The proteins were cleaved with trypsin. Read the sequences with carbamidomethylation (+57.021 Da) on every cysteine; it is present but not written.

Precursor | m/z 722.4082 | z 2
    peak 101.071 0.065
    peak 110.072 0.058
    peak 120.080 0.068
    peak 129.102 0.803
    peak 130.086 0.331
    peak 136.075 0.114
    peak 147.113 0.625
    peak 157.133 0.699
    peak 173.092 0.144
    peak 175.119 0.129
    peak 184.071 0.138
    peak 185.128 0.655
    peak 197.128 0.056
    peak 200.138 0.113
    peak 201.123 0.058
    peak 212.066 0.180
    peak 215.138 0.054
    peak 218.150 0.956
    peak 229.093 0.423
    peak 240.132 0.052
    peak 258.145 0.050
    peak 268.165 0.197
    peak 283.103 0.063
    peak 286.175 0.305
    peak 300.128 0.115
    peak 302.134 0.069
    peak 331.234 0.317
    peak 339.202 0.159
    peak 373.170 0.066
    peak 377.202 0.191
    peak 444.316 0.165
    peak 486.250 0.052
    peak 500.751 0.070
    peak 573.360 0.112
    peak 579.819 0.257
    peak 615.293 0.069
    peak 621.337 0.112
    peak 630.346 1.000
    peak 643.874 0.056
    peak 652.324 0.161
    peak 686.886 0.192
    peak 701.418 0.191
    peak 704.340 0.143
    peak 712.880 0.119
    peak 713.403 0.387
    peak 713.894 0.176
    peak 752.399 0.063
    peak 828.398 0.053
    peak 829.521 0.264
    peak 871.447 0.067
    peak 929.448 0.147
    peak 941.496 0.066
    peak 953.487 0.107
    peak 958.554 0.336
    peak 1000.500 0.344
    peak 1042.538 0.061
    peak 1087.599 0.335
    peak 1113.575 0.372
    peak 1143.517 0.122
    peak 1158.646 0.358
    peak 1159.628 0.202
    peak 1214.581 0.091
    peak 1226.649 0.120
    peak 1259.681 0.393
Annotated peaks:
* 147.113 = y1+ +K
* 218.150 = y2+ +A
* 331.234 = y3+ +I
* 444.316 = y4+ +I
* 573.360 = y5+ +E
* 701.418 = y6+ +Q
* 829.521 = y7+ +K
* 958.554 = y8+ +E
* 1087.599 = y9+ +E
* 1158.646 = y10+ +A
* 579.819 = y10++
* 1259.681 = y11+ +T
* 630.346 = y11++
* 686.886 = y12++ +L
* 185.128 = b2+ +AL
* 286.175 = b3+ +T
* 486.250 = b5+ +AE
* 615.293 = b6+ +E
* 871.447 = b8+ +KQ
* 1000.500 = b9+ +E
* 500.751 = b9++
* 1113.575 = b10+ +I
* 1226.649 = b11+ +I
* 129.102 = y1-H2O+
* 130.086 = y1-NH3+
* 200.138 = y2-H2O+
* 201.123 = y2-NH3+
* 621.337 = y11-H2O++
* 268.165 = b3-H2O+
* 339.202 = b4-H2O+
* 157.133 = a2+
* 713.403 = parent-H2O++
* 713.894 = parent-NH3++
* 173.092 = int TA
* 197.128 = int LT-H2O
* 215.138 = int LT
* 240.132 = int EK-H2O
* 258.145 = int EK
* 302.134 = int TAE
* 101.071 = immonium Q
Rank 1: ALTAEEKQEIIAK
P(correct): 99%
Mods: none; Calculated mass: 1442.7981 Da; Share of listed intensity explained: 79%; Bonds covered: 12 of 12; Residues the ladder does not order: none